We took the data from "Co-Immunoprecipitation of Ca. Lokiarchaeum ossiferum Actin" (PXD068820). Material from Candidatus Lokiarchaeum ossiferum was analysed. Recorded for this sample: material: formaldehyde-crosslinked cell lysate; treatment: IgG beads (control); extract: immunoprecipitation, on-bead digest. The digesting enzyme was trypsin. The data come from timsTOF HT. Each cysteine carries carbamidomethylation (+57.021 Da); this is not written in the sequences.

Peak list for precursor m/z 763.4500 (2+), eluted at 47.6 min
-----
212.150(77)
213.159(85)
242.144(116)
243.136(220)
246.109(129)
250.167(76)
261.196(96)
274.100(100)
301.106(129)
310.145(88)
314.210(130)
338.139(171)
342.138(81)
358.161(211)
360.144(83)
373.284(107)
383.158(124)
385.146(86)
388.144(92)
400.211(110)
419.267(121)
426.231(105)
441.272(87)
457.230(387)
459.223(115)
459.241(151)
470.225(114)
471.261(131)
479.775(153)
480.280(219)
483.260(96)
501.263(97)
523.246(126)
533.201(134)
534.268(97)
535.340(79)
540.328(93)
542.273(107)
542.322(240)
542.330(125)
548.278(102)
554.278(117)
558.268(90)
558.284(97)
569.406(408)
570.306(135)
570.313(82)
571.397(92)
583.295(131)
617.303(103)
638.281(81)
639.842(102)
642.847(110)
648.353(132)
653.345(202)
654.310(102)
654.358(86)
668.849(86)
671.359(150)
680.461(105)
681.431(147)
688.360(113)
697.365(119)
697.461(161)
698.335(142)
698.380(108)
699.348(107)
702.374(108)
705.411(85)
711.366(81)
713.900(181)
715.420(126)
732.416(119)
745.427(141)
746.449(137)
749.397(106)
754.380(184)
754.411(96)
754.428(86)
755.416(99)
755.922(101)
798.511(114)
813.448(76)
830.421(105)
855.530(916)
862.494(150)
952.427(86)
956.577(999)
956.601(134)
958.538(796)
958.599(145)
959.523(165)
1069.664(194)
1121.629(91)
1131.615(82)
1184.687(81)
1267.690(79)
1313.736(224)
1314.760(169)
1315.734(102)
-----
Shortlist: {"VLEDLTGTQPVILK": "confident, 99%"}
Precursor error: +6.0 ppm
Matched intensity: 36%
Backbone bonds with an ion: 10 of 13
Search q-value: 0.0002
Source protein: 50S ribosomal protein L5 (NEF87_003555, A0ABY6HV33)
Position in protein: 44-57
Organism: Candidatus Lokiarchaeum
Fragment ions: y3 (373.284) | y5 (569.406) | y6 (697.461) | y7 (798.511) | y8 (855.530) | y9 (956.577) | y10 (1069.664) | y10++ (535.340) | y11 (1184.687) | y12 (1313.736) | y13++ (713.900) | b2 (213.159) | b4 (457.230) | b5 (570.313) | b6 (671.359) | y8-H2O++ (419.267) | y12-H2O++ (648.353) | y13-NH3++ (705.411) | b6-H2O (653.345) | a3 (314.210) | a5 (542.322) | p-H2O++ (754.428) | internal-LED (358.161)